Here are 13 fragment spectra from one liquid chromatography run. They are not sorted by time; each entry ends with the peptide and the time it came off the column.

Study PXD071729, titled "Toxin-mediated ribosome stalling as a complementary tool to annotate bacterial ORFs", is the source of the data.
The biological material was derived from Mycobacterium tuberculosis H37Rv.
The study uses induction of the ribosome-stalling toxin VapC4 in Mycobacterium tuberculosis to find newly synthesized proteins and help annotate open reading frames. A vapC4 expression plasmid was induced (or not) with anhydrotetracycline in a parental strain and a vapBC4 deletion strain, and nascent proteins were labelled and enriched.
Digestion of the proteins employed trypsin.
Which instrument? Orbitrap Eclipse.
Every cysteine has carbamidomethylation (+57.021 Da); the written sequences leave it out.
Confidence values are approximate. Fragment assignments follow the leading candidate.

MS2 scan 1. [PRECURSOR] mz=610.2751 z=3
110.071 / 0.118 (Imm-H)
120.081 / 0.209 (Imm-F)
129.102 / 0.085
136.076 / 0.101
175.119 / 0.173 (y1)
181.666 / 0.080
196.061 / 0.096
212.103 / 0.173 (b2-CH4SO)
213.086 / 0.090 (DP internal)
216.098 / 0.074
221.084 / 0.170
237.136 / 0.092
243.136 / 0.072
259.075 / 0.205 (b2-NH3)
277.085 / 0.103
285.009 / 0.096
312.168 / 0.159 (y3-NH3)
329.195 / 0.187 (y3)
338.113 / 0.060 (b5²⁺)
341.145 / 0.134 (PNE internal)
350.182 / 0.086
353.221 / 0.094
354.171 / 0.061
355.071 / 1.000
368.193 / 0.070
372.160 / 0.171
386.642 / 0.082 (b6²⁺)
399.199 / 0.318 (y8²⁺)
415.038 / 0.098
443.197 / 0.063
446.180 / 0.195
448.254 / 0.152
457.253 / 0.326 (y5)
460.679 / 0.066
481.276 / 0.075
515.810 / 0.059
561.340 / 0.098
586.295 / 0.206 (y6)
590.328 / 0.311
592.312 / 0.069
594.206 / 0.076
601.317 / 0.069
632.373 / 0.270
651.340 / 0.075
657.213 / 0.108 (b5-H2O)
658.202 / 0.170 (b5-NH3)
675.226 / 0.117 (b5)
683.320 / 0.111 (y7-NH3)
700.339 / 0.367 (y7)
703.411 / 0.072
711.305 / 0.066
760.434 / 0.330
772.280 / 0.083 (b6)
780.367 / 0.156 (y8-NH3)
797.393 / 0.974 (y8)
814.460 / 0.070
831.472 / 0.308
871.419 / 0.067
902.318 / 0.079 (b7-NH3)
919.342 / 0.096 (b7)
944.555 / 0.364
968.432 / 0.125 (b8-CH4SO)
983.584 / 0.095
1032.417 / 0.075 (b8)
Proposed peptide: QM[Oxidation]HM[Oxidation]DPFLPNEGAPGR [99%]
Probably co-isolated: EM[Oxidation]LAQAIATTR (2+, m/z 610.82): b2 277.085, y4 448.254, y5 561.340, y6 632.373, y7 760.434, y8 831.472, y9 944.555
Retention time: 59.4 min

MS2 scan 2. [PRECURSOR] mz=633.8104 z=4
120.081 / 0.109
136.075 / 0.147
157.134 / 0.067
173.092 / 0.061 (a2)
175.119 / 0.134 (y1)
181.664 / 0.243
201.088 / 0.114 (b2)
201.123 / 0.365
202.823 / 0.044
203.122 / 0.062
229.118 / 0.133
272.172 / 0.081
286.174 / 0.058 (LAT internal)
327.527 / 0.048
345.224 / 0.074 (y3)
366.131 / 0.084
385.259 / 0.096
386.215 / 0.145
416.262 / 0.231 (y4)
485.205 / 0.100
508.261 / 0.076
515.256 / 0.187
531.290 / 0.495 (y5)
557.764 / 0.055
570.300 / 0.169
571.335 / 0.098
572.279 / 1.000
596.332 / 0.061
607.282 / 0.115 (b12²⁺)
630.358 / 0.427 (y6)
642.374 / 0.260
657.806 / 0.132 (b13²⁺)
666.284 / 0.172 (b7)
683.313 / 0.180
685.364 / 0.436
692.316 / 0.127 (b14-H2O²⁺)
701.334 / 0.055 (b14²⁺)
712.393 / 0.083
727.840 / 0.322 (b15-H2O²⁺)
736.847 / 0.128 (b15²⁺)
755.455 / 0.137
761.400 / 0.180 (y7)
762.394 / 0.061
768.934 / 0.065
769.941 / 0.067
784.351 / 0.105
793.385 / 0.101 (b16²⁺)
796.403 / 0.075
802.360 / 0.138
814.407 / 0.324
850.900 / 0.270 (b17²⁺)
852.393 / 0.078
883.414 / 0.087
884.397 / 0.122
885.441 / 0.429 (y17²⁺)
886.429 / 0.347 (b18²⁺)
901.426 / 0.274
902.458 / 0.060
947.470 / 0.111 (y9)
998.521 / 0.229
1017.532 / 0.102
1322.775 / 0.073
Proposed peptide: AEVGGHDPHELATSALDAMVDAAVR [99%]
Probably co-isolated: DLSNEATAVIAEIGENPR (3+, m/z 633.65): b2 229.118, y2 272.172, y3 386.215, y4 515.256, y5 572.279, y6 685.364, b8 802.360, y7 814.407, b9 901.426
Retention time: 102.3 min

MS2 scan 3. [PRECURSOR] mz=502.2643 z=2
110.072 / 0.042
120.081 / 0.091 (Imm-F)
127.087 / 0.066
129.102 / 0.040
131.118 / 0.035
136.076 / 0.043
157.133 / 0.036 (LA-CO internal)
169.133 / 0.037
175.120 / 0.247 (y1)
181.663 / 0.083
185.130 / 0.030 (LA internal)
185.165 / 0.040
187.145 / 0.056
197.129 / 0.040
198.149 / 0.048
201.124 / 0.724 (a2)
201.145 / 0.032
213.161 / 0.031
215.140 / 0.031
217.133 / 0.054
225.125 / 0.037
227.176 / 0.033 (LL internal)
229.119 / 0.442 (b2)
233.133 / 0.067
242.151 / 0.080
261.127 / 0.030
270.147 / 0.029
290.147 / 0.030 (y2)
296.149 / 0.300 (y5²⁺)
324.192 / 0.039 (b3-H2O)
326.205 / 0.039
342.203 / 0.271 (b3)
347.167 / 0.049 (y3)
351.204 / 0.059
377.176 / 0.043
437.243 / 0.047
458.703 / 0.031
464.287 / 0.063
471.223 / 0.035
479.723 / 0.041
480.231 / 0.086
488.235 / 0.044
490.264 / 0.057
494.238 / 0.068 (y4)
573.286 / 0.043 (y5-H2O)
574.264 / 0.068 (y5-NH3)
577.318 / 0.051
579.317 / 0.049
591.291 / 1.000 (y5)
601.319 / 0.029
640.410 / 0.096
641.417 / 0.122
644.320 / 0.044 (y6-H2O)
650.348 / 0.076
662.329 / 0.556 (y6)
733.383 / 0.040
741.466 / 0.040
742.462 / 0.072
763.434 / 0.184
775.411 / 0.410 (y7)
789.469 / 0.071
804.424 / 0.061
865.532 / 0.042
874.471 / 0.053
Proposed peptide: DLLAPFGDR [99%]
Probably co-isolated: ITDSALVAAATLSDR (3+, m/z 501.94): b2 215.140, y3 377.176, b5 488.235, y4 490.264, b6 601.319, y7 733.383, y8 804.424
Retention time: 87.6 min

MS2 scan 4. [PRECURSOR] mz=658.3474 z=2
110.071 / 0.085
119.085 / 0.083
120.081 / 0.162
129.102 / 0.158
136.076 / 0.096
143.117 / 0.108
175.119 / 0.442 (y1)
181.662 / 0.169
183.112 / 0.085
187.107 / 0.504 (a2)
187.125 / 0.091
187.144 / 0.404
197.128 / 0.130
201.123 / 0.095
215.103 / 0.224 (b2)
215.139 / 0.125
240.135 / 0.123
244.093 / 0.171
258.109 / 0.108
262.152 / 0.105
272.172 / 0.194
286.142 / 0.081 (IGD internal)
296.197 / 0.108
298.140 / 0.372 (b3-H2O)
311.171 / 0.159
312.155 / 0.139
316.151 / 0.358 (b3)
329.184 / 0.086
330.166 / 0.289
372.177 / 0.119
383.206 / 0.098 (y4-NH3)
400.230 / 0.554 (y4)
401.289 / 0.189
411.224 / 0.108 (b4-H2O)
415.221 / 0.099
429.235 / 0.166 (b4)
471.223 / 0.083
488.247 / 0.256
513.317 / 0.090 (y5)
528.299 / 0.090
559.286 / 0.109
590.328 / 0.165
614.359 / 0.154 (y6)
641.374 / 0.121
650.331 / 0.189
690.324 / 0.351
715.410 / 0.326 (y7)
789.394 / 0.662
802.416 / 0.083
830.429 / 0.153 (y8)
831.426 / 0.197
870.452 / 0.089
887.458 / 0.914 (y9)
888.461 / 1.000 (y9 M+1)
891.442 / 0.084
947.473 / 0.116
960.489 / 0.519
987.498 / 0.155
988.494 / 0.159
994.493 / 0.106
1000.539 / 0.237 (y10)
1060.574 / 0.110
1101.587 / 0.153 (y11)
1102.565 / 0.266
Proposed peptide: DVTIGDTTIPAGR [99%]
Retention time: 68.4 min

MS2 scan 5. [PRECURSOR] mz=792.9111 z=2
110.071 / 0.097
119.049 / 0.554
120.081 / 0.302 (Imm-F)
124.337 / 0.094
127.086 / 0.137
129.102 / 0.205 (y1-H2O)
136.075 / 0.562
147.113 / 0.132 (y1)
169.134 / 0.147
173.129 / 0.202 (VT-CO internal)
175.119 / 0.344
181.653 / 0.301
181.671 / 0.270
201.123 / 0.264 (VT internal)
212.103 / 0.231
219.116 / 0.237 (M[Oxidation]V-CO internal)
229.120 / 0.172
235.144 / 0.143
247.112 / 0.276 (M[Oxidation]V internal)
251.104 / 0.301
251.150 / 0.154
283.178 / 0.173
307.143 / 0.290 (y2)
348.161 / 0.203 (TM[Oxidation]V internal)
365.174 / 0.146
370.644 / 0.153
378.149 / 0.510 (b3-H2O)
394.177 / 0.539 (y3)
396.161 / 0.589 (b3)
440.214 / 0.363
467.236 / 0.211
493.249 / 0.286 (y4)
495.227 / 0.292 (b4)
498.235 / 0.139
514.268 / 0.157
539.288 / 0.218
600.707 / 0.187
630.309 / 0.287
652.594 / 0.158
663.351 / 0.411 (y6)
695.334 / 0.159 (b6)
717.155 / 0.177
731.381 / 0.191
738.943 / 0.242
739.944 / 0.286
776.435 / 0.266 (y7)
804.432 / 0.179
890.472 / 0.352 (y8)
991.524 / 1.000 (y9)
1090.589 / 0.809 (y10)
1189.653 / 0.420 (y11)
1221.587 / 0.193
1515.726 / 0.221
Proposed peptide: FTM[Oxidation]VVTNIGLVSCK [99%]
Retention time: 84.9 min

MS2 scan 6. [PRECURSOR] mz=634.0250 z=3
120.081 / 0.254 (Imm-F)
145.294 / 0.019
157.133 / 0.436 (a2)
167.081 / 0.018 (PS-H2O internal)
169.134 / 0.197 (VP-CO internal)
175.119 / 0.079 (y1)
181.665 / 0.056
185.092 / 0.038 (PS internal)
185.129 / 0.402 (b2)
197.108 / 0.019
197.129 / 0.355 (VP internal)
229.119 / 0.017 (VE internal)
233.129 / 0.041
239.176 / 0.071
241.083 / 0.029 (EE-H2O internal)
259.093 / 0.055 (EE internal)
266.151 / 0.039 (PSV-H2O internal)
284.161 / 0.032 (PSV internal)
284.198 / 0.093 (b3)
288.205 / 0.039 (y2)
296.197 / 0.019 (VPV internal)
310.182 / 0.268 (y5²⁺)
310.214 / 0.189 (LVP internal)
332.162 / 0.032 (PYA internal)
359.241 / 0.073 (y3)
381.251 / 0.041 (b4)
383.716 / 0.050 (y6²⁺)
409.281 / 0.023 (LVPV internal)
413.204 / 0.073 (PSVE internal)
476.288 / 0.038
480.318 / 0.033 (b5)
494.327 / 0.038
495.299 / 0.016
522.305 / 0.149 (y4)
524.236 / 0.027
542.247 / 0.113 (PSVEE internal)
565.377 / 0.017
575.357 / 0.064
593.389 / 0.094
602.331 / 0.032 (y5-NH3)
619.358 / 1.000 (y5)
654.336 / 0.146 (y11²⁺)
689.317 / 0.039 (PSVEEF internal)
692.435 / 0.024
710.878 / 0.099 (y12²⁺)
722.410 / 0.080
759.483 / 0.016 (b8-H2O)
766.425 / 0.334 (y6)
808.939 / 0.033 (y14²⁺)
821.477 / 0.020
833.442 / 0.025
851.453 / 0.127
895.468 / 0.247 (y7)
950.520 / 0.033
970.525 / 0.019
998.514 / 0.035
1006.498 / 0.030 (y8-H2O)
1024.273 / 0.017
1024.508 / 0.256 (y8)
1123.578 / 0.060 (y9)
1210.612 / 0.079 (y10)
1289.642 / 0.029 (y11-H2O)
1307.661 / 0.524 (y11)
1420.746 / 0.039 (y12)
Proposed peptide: ALVPVLPSVEEFPYAIR [99%]
Retention time: 111.7 min

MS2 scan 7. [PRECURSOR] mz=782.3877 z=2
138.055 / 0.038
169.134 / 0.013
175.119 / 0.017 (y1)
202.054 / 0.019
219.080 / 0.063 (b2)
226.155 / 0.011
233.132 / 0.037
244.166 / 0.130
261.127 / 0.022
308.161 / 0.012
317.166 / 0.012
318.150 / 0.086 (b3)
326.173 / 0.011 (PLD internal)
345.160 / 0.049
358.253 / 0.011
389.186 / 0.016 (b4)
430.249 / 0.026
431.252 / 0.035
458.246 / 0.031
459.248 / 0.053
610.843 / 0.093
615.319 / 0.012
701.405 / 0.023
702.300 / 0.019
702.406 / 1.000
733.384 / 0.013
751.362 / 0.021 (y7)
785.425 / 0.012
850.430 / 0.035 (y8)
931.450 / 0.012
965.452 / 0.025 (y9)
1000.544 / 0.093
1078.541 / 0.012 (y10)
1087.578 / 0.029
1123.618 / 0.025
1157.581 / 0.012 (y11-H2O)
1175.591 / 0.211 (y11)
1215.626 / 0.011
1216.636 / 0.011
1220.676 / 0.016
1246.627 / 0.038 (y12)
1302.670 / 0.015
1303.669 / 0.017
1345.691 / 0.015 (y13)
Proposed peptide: AM[Oxidation]VAPLDVSSSESVR [99%]
Probably co-isolated: M[Oxidation]LSQSPGLSSAELAR (2+, m/z 781.90): b2 261.127, y7 733.384, y10 1000.544, y11 1087.578, y13 1302.670
Retention time: 62.7 min

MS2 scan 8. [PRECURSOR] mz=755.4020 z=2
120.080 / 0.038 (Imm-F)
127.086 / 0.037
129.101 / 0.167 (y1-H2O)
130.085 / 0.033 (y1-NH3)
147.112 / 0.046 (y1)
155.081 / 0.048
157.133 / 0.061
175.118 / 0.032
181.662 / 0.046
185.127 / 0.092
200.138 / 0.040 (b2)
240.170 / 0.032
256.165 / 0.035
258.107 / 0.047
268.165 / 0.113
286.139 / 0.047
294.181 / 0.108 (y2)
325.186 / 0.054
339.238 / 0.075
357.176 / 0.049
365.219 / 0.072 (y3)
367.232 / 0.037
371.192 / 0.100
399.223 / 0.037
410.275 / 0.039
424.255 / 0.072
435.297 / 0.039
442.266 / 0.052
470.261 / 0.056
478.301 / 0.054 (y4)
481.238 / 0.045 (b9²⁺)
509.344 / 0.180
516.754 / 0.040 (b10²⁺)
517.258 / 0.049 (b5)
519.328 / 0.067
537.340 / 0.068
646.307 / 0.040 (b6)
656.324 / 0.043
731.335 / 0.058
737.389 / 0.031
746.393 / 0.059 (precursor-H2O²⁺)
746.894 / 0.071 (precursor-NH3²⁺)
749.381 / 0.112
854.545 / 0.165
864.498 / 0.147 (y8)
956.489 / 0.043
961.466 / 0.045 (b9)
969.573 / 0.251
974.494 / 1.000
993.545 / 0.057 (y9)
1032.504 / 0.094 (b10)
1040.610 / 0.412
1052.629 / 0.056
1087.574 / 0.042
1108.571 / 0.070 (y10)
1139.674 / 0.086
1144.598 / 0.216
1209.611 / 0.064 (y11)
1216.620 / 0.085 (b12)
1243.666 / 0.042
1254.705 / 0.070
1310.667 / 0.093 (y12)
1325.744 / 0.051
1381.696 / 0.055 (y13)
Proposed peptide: KATTDEPFAALAFK [99%]
Probably co-isolated: LAADVADVPTVVIAR (2+, m/z 755.44): y1 175.118, b2 185.127, b3 256.165, b4 371.192, b5 470.261, b7 656.324, y8 854.545, y9 969.573, y10 1040.610, y11 1139.674, y12 1254.705, y13 1325.744
Retention time: 90.0 min

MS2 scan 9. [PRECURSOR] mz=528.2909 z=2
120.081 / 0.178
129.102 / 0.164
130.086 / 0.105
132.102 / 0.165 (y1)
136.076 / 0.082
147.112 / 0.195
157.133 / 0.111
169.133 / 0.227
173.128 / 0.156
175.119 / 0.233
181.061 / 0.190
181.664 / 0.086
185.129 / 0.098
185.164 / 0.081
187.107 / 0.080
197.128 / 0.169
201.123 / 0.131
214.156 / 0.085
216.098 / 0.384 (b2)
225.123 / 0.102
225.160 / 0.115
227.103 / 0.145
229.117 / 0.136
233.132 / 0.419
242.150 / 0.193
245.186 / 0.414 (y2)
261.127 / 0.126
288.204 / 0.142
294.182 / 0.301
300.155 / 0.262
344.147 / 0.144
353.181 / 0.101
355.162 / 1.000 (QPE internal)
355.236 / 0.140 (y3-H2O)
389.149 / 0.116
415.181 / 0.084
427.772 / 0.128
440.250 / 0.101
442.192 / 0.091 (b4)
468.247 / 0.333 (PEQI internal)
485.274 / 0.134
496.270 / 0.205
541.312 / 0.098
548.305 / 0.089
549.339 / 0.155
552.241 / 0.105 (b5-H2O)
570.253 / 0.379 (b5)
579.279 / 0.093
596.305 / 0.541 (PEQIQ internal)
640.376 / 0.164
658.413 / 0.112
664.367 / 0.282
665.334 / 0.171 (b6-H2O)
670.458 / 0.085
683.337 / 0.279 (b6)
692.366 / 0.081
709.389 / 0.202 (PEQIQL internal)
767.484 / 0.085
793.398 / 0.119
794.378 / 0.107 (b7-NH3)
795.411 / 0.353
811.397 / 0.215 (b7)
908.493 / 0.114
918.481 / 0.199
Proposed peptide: SQPEQIQLL [99%]
Retention time: 88.2 min

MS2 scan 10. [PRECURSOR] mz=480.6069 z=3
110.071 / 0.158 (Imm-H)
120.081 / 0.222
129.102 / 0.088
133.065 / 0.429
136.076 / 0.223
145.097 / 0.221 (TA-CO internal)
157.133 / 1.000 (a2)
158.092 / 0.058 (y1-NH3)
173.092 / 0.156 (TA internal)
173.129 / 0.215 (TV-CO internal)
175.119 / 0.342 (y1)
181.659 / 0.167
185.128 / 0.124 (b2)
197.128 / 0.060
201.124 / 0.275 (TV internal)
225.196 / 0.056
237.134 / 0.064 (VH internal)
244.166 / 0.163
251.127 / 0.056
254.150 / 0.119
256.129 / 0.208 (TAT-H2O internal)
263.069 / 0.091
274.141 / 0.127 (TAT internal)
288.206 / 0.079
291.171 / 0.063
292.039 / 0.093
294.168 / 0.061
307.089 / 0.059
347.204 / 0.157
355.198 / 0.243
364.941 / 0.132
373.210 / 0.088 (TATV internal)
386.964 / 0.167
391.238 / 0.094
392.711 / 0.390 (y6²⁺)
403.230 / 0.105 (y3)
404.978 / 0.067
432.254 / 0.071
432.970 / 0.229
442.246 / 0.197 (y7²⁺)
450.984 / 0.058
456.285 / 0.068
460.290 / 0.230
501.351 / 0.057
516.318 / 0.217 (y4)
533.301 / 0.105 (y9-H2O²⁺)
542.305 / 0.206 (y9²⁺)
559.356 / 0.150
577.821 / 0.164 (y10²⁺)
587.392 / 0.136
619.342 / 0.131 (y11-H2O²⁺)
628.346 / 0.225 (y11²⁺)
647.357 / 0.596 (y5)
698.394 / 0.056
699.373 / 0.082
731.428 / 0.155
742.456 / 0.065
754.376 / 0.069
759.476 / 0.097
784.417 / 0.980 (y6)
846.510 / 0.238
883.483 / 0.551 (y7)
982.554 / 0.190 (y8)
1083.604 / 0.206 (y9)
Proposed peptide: AITATVVHMLVER [99%]
Retention time: 92.3 min

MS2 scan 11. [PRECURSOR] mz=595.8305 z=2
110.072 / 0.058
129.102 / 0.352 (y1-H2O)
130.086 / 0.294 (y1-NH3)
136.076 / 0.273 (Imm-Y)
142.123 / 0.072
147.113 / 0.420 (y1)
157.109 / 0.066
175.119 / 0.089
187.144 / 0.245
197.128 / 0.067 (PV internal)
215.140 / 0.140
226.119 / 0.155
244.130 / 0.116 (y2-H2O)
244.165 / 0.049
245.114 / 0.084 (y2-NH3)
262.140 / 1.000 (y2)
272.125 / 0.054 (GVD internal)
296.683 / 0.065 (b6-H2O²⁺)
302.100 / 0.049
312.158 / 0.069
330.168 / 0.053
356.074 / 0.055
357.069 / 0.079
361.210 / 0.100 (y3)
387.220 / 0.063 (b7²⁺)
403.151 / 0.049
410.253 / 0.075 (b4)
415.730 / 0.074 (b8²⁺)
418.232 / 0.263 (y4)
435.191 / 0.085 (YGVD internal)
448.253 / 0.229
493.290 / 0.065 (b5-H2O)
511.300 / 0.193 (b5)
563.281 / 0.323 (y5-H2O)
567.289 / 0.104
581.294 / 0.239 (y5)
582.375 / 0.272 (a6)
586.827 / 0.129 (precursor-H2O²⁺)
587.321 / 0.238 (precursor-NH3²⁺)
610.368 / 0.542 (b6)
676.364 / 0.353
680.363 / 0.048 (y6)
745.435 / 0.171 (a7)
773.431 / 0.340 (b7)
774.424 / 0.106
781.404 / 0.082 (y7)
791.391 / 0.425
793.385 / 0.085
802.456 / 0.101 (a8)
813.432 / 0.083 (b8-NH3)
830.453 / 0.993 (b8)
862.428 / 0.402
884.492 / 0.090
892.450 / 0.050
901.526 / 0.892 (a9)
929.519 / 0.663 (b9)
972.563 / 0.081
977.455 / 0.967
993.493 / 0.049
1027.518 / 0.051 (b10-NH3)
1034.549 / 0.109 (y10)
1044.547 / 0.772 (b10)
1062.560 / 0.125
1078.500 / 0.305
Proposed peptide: RGPVTVYGVDK [99%]
Probably co-isolated: LTDADIDATTR (2+, m/z 596.30): y1 175.119, b2 215.140, b3 330.168, y4 448.253, y6 676.364, y7 791.391, y8 862.428, y9 977.455, y10 1078.500
Retention time: 45.1 min

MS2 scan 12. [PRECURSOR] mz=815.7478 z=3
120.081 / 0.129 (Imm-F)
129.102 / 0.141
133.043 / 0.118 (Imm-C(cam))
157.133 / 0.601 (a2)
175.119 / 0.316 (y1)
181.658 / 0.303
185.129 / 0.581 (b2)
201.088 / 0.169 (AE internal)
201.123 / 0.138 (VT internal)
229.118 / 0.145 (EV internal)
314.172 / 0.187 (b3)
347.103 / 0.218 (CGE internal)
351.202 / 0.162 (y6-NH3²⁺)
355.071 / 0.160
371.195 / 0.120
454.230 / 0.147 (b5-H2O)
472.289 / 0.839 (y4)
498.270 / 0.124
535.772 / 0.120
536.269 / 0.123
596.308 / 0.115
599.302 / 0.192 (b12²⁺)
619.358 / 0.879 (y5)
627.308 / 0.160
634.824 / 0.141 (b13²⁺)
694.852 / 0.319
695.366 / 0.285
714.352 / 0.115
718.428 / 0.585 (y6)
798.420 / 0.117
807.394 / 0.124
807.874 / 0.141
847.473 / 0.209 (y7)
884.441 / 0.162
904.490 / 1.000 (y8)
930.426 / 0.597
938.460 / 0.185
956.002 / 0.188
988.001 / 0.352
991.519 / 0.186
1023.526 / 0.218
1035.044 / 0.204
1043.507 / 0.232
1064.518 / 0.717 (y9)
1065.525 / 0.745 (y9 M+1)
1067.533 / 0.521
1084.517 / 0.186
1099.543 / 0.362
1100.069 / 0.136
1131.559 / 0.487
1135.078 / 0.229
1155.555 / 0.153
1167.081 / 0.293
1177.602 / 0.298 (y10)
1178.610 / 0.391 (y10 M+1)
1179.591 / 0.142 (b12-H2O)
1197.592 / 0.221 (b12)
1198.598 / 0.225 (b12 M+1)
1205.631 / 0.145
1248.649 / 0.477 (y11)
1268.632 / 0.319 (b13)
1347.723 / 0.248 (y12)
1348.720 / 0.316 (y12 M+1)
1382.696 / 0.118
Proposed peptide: IAESAVM[Oxidation]GSHVVALCGEVFPVTR [99%]
Probably co-isolated: AAVEAATVTDSDGNTIDTSEFFGK (3+, m/z 816.05): b4 371.195, y4 498.270, y6 714.352, y8 930.426, y9 1043.507
Retention time: 90.3 min

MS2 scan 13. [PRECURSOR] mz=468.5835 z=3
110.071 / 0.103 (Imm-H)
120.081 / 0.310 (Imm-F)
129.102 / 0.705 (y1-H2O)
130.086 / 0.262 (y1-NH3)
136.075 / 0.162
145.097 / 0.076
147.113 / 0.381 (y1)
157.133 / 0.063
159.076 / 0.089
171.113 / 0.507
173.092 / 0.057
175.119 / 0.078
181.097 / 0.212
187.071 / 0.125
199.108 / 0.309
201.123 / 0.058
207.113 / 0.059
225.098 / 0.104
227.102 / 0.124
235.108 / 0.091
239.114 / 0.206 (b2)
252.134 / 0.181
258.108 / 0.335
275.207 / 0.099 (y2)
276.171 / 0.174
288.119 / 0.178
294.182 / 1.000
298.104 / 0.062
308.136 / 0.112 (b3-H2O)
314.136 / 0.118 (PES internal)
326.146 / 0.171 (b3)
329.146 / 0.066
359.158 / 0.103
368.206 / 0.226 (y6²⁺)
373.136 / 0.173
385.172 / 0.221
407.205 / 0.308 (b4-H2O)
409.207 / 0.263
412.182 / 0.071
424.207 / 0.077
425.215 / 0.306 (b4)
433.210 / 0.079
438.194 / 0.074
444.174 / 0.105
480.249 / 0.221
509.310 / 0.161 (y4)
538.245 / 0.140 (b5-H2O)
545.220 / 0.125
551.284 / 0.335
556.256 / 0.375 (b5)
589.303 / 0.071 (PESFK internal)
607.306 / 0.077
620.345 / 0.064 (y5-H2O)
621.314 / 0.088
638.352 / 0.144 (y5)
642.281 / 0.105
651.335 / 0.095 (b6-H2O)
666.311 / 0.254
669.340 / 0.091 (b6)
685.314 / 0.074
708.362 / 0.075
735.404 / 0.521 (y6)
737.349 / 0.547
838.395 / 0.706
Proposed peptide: THSVMLPESFKK [99%]
Retention time: 55.6 min